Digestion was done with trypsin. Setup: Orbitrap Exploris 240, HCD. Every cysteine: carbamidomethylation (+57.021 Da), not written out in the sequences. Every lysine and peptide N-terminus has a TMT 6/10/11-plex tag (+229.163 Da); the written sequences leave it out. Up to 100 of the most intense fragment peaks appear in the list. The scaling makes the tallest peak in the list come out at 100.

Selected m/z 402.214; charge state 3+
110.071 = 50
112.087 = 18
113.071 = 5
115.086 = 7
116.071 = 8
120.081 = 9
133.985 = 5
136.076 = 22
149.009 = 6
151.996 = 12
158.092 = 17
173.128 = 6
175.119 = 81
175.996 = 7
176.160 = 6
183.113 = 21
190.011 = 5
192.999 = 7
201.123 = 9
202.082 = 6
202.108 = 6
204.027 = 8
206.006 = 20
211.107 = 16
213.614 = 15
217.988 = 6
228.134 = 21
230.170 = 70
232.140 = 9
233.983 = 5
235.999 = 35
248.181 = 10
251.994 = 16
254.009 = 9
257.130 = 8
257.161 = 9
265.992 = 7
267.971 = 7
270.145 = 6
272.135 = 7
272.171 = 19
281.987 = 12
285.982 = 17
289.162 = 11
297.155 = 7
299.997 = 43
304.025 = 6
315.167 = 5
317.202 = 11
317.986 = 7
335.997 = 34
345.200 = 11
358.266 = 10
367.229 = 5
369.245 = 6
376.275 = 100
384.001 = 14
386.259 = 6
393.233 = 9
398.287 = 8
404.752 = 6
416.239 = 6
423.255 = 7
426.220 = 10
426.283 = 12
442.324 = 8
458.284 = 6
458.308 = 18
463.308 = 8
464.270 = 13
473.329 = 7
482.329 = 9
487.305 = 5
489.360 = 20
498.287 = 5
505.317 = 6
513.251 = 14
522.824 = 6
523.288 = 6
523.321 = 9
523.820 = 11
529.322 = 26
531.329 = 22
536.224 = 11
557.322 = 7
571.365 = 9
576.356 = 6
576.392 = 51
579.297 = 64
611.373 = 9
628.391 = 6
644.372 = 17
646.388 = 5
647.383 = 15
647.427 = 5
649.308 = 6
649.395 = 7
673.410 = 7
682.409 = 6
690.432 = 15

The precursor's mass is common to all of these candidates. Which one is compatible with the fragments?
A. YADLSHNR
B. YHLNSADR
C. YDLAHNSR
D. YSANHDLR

Option A. Matched b and y fragment ions: 9 for A, 2 for B, 4 for C and 2 for D.

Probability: 99%
Fragment matches: 110.071 is H immonium | 112.087 is R-NH3 immonium | 136.076 is Y immonium | 158.092 is y1-NH3 | 175.119 is y1 | 213.614 is y3 2+ | 230.170 is cleaved tag | 257.130 is y4 2+ | 272.135 is y2-NH3 | 289.162 is y2 | 393.233 is b1 | 426.220 is y3 | 464.270 is b2 | 513.251 is y4 | 579.297 is b3